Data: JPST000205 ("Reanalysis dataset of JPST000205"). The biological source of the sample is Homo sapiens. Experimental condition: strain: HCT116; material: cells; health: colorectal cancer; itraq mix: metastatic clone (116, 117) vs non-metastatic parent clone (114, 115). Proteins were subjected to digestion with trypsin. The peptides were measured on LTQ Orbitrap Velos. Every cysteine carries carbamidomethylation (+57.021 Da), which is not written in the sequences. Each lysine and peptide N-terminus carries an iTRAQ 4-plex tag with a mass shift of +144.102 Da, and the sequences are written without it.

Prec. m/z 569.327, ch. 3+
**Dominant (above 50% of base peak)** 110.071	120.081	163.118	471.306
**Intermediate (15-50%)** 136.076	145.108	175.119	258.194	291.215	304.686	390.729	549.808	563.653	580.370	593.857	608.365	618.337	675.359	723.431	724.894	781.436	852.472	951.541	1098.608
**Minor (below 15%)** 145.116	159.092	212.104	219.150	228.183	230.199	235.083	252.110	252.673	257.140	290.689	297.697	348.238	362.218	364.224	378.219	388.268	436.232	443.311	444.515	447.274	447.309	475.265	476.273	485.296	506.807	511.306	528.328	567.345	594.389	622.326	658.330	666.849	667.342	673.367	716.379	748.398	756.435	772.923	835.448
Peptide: LVNHFVEEFKR, probability 0.99
PTMs: only the fixed ones | Elemental formula: C74[13C]6H124N20[15N]2O19 | Theoretical neutral mass: 1704.9555 Da | Bonds covered: 9 of 10 | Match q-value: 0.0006 | Protein match: Heat shock 70 kDa protein 1A (HSPA1A, P0DMV8) | Protein's organism: Homo sapiens | Residues the ladder does not order: F9-K10
Peaks accounted for: 110.071 [imm. H]; 120.081 [imm. F]; 471.306 [b3]; 608.365 [b4]; 175.119 [y1]; 852.472 [y5]; 951.541 [y6]; 618.337 [y8²⁺]; 580.370 [a4]; 675.359 [y9²⁺]; 549.808 [y7²⁺]; 304.686 [b4²⁺]; 723.431 [y4]; 724.894 [y10²⁺]; 1098.608 [y7]; 563.653 [prec-NH3³⁺]; 258.194 [b1]; 594.389 [y3]; 252.110 [internal NH]; 378.219 [b5²⁺]; 476.273 [y6²⁺]; 230.199 [a1]; 666.849 [y9-NH3²⁺]; 362.218 [y4²⁺]; 716.379 [y10-NH3²⁺]; 297.697 [y3²⁺]; 835.448 [y5-NH3]; 443.311 [a3]